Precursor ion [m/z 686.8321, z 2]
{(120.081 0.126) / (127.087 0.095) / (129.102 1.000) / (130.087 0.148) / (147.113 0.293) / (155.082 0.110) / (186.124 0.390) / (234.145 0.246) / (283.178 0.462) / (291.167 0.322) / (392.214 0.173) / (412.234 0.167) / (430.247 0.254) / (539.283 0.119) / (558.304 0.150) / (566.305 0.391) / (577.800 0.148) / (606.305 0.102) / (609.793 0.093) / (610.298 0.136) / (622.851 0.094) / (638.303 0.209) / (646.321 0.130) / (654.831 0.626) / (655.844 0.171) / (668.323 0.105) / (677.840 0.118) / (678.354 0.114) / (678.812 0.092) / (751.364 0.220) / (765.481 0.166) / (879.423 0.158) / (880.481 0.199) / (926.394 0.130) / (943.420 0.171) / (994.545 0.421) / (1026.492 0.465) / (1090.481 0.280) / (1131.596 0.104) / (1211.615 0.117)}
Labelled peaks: 120.081 -> immonium F | 127.087 -> a2 | 129.102 -> y1-H2O | 130.087 -> y1-NH3 | 147.113 -> y1 | 155.082 -> b2 | 186.124 -> int(GK) | 234.145 -> y2 | 283.178 -> b3 | 291.167 -> y3 | 392.214 -> y4 | 412.234 -> b4-H2O | 430.247 -> b4 | 539.283 -> y5 | 558.304 -> b5 | 577.800 -> y10-CH4SO²⁺ | 606.305 -> y11-CH4SO²⁺ | 609.793 -> y10²⁺ | 610.298 -> y10²⁺ M+1 | 638.303 -> y11²⁺ | 654.831 -> prec-CH4SO²⁺ | 668.323 -> y6 | 751.364 -> y7-CH4SO | 879.423 -> y8-CH4SO | 926.394 -> y8-NH3 | 943.420 -> y8 | 1026.492 -> y9-CH4SO | 1090.481 -> y9
Proposed sequence: PGKFQM(ox)EFTGSK (prob. 99%)
Formula: C61H93N15O19S | Matched intensity: 77% | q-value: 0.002 | Measured neutral mass: 1371.650 Da | Order taken from the database: none

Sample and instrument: Digestion was done with trypsin. Analysis was carried out on Q Exactive HF.